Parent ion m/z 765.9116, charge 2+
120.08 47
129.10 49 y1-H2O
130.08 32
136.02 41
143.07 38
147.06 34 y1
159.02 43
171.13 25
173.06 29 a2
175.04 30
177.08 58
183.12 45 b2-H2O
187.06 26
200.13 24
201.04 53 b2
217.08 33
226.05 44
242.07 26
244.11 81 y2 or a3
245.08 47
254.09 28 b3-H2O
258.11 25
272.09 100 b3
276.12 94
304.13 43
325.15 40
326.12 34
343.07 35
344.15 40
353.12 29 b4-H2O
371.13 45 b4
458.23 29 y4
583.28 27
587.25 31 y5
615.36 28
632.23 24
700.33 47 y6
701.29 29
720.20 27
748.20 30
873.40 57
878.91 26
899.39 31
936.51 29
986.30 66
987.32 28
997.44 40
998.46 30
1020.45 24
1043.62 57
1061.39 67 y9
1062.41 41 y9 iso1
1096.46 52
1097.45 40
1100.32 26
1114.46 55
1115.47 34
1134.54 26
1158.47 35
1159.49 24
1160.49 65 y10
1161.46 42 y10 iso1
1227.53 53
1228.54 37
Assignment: EAAVVDM[Oxidation]VLETLPK
Probability correct: 0.99
Other candidates: -
Monoisotopic mass: 1529.8011 Da
Share of listed intensity explained: 32%
Backbone bonds with an ion: 8 of 13
Source protein: Band 7 domain-containing protein (A0A913XN71)
Residues: 352-365
Order taken from the database: E1-A2, D6-V8, T11-P13

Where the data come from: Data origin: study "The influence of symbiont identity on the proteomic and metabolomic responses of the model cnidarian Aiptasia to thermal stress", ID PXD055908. The sample analysed here came from Exaiptasia diaphana. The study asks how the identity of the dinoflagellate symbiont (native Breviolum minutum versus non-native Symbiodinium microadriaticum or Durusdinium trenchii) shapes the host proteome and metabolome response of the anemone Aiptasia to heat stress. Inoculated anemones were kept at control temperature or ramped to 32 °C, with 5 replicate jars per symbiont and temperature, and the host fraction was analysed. Recorded for this sample: material: host tissue fraction (symbionts removed). Protease for the digest: trypsin. The measurements used Orbitrap Fusion Lumos as the mass spectrometer and HCD for fragmentation. Expect fragment mass errors of up to 0.5 m/z.